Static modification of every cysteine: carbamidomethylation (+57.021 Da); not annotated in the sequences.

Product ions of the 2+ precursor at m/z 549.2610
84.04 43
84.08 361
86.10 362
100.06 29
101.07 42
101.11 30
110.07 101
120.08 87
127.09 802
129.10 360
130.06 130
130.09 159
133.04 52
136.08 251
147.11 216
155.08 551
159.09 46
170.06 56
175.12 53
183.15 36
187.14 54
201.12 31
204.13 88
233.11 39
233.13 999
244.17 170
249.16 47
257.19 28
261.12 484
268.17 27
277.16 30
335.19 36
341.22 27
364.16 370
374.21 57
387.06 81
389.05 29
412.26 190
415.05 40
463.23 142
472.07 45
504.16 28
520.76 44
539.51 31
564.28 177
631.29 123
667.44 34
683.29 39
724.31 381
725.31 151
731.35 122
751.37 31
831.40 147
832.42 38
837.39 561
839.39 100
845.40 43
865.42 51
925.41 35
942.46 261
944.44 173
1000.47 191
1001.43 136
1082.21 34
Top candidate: PYLCTVCGK 0.90; or PYICTVCGK 0.10
The I/L forms fit the peaks equally well.
PTMs: only the fixed ones | Calculated mass: 1096.5045 Da | Explained intensity: 55% | Bond coverage: 8 of 8
Fragment matches under the best match:
84.04 43 n/a
84.08 361 imm K-NH3
86.10 362 imm L/I
100.06 29 n/a
101.07 42 n/a
101.11 30 imm K
110.07 101 n/a
120.08 87 n/a
127.09 802 n/a
129.10 360 y1-H2O
130.06 130 n/a
130.09 159 y1-NH3
133.04 52 imm C(cam)
136.08 251 imm Y
147.11 216 y1
155.08 551 n/a
159.09 46 n/a
170.06 56 n/a
175.12 53 n/a
183.15 36 n/a
187.14 54 n/a
201.12 31 int(TV)
204.13 88 y2
233.11 39 n/a
233.13 999 a2
244.17 170 n/a
249.16 47 int(YL-CO)
257.19 28 n/a
261.12 484 b2
268.17 27 n/a
277.16 30 int(YL)
335.19 36 n/a
341.22 27 n/a
364.16 370 y3
374.21 57 b3
387.06 81 n/a
389.05 29 n/a
412.26 190 n/a
415.05 40 n/a
463.23 142 y4
472.07 45 n/a
504.16 28 n/a
520.76 44 n/a
539.51 31 n/a
564.28 177 y5
631.29 123 n/a
667.44 34 n/a
683.29 39 n/a
724.31 381 y6
725.31 151 n/a
731.35 122 n/a
751.37 31 n/a
831.40 147 n/a
832.42 38 n/a
837.39 561 y7
839.39 100 n/a
845.40 43 n/a
865.42 51 n/a
925.41 35 n/a
942.46 261 n/a
944.44 173 n/a
1000.47 191 y8
1001.43 136 n/a
1082.21 34 n/a

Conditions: Material from Homo sapiens was analysed. The sample: strain: U2OS; treatment: hydroxyurea; time: 2 h; extract: His10-SUMO-2 conjugate purification (denaturing). The protein sample was treated with trypsin for digestion. The fragmentation method was HCD.